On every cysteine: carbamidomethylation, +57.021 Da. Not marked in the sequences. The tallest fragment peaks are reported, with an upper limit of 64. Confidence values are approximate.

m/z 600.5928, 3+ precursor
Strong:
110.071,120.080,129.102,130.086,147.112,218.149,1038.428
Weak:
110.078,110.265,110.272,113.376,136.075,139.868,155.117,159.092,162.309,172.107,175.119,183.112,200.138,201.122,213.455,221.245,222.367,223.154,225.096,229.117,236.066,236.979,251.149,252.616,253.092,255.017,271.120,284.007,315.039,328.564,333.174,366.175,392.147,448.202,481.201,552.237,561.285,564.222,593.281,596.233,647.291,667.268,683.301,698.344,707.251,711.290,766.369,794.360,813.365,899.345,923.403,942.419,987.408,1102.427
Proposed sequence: MREM(ox)FFEDHIDDAK 0.90; M(ox)REMFFEDHIDDAK 0.10
These differ only in where the modification sits.
Mods: oxidation on M4
Molecular formula: C77H114N20O26S2
Theoretical neutral mass: 1798.7655 Da
Mass error: -4.9 ppm
Matched intensity: 87%
Bond coverage: 10 of 13
Protein: CCR4-NOT transcription complex subunit 7 (CNOT7, Q9UIV1)
Position in protein: 241-254
Taxon: Homo sapiens
Order not fixed by the main ion series: M1-M4
Fragment assignments, assuming the first:
mz,ion
129.102,y1-H2O
218.149,y2
110.071,immonium H
147.112,y1
120.080,immonium F
130.086,y1-NH3
1038.428,b8-CH4SO
200.138,y2-H2O
481.201,internal DHID
253.092,internal DH
201.122,y2-NH3
561.285,y5
271.120,b2-NH3
1102.427,b8
333.174,y3
923.403,b7-CH4SO
225.096,internal DH-CO
448.202,y4
647.291,b5-CH4SO
711.290,b5
683.301,a5
251.149,internal HI
698.344,y6
564.222,b4
223.154,internal HI-CO
987.408,b7
794.360,b6-CH4SO
942.419,y8
813.365,y7
366.175,internal DHI
229.117,internal ID

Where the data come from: The sample originates from Homo sapiens. Digestion was done with trypsin. The fragments were produced by HCD.